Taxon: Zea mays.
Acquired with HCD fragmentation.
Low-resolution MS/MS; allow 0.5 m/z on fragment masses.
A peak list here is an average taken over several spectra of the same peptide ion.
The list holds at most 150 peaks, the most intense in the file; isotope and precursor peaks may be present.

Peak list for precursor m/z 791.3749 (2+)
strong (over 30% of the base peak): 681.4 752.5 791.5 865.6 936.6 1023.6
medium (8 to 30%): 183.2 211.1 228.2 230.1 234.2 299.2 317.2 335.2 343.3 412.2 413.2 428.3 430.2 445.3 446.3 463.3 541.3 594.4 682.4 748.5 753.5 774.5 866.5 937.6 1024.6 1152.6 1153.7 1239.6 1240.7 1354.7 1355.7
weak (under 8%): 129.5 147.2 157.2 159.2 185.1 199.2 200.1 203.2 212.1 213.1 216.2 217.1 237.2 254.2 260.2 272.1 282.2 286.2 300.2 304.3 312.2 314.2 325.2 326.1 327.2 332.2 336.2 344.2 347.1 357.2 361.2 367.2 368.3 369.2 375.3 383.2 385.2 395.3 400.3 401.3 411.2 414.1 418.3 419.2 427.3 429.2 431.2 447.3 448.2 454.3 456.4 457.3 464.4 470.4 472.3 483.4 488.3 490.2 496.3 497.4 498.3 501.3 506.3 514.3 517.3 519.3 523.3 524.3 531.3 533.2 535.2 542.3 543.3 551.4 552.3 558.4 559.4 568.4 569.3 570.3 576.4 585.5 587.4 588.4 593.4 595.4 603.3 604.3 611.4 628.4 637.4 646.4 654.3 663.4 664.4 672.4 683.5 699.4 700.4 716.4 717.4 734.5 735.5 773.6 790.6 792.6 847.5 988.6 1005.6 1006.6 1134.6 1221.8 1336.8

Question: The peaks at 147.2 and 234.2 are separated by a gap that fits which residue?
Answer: Spacing 87.0 -> serine (S), residue mass 87.0.

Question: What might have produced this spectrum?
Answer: LNDSESAIASMQTSK - very strong

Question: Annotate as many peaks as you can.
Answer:
147.2 y1
211.1 b2-NH3
216.2 y2-H2O
228.2 b2
234.2 y2
317.2 y3-H2O
325.2 b3-H2O
326.1 b3-NH3
335.2 y3
343.3 b3
412.2 b4-H2O
430.2 b4
431.2 b4 iso1
445.3 y4-H2O
446.3 y4-NH3
447.3 y4-NH3 iso1
463.3 y4
464.4 y4 iso1
531.3 a5
541.3 b5-H2O
559.4 b5
576.4 y5-H2O
594.4 y5
595.4 y5 iso1
628.4 b6-H2O
646.4 b6
663.4 y6-H2O
664.4 y6-NH3
681.4 y6
682.4 y6 iso1
699.4 b7-H2O
700.4 b7-NH3
717.4 b7
752.5 y7
753.5 y7 iso1
847.5 y8-H2O
865.6 y8
866.5 y8 iso1
936.6 y9
937.6 y9 iso1
988.6 b10
1005.6 y10-H2O
1023.6 y10
1024.6 y10 iso1
1134.6 y11-H2O
1152.6 y11
1153.7 y11 iso1
1221.8 y12-H2O
1239.6 y12
1240.7 y12 iso1
1336.8 y13-H2O
1354.7 y13
1355.7 y13 iso1

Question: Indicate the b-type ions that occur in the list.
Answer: b2, b3, b4, b5, b6, b7 and b10.